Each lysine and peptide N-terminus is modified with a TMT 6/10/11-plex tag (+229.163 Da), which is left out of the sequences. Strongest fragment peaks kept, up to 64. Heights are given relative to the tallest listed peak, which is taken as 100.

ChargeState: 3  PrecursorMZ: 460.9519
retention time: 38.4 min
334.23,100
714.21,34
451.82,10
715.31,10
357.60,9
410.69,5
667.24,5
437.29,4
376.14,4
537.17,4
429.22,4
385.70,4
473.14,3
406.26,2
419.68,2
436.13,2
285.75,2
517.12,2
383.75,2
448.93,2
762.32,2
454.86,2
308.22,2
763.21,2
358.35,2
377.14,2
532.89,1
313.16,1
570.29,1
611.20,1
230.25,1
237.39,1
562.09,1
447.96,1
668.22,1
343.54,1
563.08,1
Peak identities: 334.23 = y4++ | 714.21 = b4 | 715.31 = b4 M+1 | 357.60 = b4++ | 667.24 = y4 | 376.14 = y1 | 473.14 = y2 | 406.26 = b5++ | 285.75 = y3++ | 668.22 = y4 M+1
Call: THFVPPPK (confidence 0.99)
Modified residues: only the fixed ones | Formula: C61[13C]8H107N13[15N]2O14 | Theoretical neutral mass: 1379.8331 Da | Intensity explained: 72% | Bond coverage: 4 of 7 | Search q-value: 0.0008 | Protein's organism: Homo sapiens

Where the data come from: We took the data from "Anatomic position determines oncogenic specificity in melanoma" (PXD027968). The sample comes from Homo sapiens. Sample details: strain: WM3918; material: melanoma cells; genotype: CRKL overexpression; extract: anti-V5 immunoprecipitation; multiplexed groups: V5-tagged CRKL bait (6 replicates) and untagged CRKL control (5 replicates). The protease here was trypsin. Tandem mass spectra were obtained on Orbitrap Fusion Lumos by means of CID fragmentation. Fragment masses are of low resolution, good to about 0.5 m/z.